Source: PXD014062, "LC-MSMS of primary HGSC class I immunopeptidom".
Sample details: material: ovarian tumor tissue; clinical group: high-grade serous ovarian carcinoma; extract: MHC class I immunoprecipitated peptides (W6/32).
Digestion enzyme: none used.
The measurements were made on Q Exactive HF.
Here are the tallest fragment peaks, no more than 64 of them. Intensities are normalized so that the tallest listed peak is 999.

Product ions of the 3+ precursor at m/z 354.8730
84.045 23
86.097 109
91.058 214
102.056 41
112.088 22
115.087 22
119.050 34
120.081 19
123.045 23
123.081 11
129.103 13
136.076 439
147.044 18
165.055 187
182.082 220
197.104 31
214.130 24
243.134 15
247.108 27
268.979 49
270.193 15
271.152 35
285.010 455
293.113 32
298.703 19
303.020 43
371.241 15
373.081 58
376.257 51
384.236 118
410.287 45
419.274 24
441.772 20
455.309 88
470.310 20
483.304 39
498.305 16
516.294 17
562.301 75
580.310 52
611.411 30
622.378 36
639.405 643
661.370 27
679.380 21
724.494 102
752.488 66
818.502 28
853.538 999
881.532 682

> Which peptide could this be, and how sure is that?
- GRGLVRLEY 99%

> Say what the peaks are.
y1 at 182.082; y4 at 580.310; y5 at 679.380; b2 at 214.130; b3 at 271.152; b4 at 384.236; b5 at 483.304; b6 at 639.405; b7 at 752.488; b8 at 881.532; y2-H2O at 293.113; y4-H2O at 562.301; y5-H2O at 661.370; b2-NH3 at 197.104; b6-NH3 at 622.378; a5 at 455.309; a6 at 611.411; a7 at 724.494; a8 at 853.538; internal-LE at 243.134; internal-RL at 270.193; internal-VRLE at 498.305; imm. E-H2O at 84.045; imm. L/I at 86.097; imm. E at 102.056; imm. R-NH3 at 112.088; imm. Y at 136.076

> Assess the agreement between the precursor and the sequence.
The m/z calculates to 354.8733, so the error is -0.9 ppm.

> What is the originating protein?
DNA repair nuclease/redox regulator APEX1 (APEX1, P27695), residues 176 to 184.